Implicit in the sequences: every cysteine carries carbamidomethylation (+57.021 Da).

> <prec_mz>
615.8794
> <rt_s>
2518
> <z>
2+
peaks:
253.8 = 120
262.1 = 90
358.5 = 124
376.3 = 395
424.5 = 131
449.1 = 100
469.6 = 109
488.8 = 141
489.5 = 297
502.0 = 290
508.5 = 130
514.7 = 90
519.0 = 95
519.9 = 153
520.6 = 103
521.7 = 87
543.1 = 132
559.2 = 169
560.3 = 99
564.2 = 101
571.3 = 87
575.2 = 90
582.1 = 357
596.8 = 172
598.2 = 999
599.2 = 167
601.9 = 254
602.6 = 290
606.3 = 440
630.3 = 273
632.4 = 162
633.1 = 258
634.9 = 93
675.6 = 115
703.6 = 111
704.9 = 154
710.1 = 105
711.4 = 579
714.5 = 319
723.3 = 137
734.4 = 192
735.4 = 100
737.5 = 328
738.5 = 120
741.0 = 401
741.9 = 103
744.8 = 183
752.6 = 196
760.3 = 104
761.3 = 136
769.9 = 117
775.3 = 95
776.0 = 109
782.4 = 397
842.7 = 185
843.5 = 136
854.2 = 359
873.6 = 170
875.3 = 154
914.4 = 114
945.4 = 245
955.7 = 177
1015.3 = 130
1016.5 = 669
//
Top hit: TLAYAIPLLQK (99%)
Elemental formula: C59H99N13O15 | Calculated monoisotopic mass: 1229.7384 Da | Mass error: +4.8 ppm | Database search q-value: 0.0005 | Protein match: Superfamily II DNA/RNA helicase (C8U37_11046, A0A2T5IJX8) | Taxon: Trichococcus patagoniensis | Stretches of unproven order: T1-L2, P7-K11
Peak annotations:
| m/z | ion |
|---|---|
| 449.1 | b4 |
| 598.2 | y5 |
| 599.2 | y5 13C |
| 711.4 | y6 |
| 782.4 | y7 |
| 945.4 | y8 |
| 1016.5 | y9 |

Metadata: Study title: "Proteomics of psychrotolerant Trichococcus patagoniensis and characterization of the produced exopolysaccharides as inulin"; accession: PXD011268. The sample was prepared from Trichococcus patagoniensis. Cells lysed by French press; 40 µg protein run briefly on SDS gel, Coomassie stained, reduced and carbamidomethylated, cut into 4 slices, in-gel trypsin digestion; nanoLC–LTQ-Orbitrap XL MS/MS. Proteolysis was carried out with trypsin. Peptide fragmentation: CID. Low-resolution MS/MS; allow 0.5 m/z on fragment masses.